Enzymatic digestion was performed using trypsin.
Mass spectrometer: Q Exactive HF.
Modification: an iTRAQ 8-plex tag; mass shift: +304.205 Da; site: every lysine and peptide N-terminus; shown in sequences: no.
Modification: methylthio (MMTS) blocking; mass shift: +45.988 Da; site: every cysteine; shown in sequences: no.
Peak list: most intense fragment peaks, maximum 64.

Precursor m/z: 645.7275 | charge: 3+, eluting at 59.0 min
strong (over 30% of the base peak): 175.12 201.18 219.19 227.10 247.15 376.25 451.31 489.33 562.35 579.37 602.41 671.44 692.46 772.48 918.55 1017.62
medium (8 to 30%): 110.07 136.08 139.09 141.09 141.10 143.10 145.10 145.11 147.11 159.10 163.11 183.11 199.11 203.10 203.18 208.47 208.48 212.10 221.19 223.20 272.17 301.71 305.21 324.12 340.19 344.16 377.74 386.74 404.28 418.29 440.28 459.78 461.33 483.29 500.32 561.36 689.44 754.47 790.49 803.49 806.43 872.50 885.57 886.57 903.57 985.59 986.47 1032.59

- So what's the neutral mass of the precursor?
  1934.161 Da, from (m/z − 1.00728) × 3.

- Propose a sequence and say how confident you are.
  AILSTINPELQK
Confidence: high, 99%

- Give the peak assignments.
  y1 451.31; y2 579.37; y3 692.46; y5 918.55; y5^2 459.78; y6 1032.59; b1 376.25; b2 489.33; b3 602.41; b4 689.44; b5 790.49; b6 903.57; b7 1017.62; y2-H2O 561.36; y2-NH3 562.35; y4-H2O 803.49; b4-H2O 671.44; b5-H2O 772.48; b6-H2O 885.57; a2 461.33; internal-PE-CO 199.11; internal-NP 212.10; internal-PE 227.10; internal-PEL 340.19; cleaved tag 305.21; b6-H2O+i 886.57

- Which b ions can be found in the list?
  b1, b2, b3, b4, b5, b6 and b7.

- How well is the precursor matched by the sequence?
  Error in ppm: -2.8 (calculated m/z 645.7293).

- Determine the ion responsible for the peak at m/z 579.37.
  The peak at m/z 579.37 comes from y2, that is, the last 2 residues (QK), charge 1+.

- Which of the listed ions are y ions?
  y1, y2, y3, y5 and y6.